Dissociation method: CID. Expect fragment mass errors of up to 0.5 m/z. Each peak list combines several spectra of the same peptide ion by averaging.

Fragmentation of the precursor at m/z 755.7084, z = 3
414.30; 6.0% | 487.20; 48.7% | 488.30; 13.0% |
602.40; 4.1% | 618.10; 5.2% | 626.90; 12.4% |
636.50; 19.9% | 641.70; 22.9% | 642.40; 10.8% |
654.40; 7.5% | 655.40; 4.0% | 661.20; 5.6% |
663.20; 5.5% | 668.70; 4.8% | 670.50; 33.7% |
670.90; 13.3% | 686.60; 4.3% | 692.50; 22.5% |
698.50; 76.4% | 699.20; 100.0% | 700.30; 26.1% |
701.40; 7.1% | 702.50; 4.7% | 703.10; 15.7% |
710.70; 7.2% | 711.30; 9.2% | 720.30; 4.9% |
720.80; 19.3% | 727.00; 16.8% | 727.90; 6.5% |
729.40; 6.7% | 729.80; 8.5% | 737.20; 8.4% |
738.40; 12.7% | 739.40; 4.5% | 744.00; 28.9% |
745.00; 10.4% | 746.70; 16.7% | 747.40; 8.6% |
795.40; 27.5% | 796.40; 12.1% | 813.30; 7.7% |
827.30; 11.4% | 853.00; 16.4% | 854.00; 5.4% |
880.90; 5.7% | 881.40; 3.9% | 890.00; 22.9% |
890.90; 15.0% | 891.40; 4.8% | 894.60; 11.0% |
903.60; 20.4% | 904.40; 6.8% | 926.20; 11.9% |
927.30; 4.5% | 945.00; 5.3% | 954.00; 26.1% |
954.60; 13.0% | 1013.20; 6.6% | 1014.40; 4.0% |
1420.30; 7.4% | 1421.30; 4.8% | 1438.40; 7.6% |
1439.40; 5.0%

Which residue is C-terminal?
Arginine, written R.

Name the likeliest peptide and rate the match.
GDSVTTDHISPAGSIKPDSPAGR
How sure: firm
Could also be: nothing close

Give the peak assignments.
414.30,y8²⁺
487.20,y5
488.30,y5 isotope
602.40,y6
626.90,y13²⁺
636.50,y19³⁺
654.40,b14-H2O²⁺
670.50,y14²⁺
698.50,y21³⁺
699.20,y7
700.30,y7 isotope
727.00,y15²⁺
795.40,y16²⁺ or b8-H2O
813.30,b8
827.30,y8
853.00,y17²⁺
880.90,b18-H2O²⁺
890.00,b18²⁺
894.60,y18-H2O²⁺
903.60,y18²⁺
926.20,b9
927.30,b9 isotope
945.00,y19-H2O²⁺
954.00,y19²⁺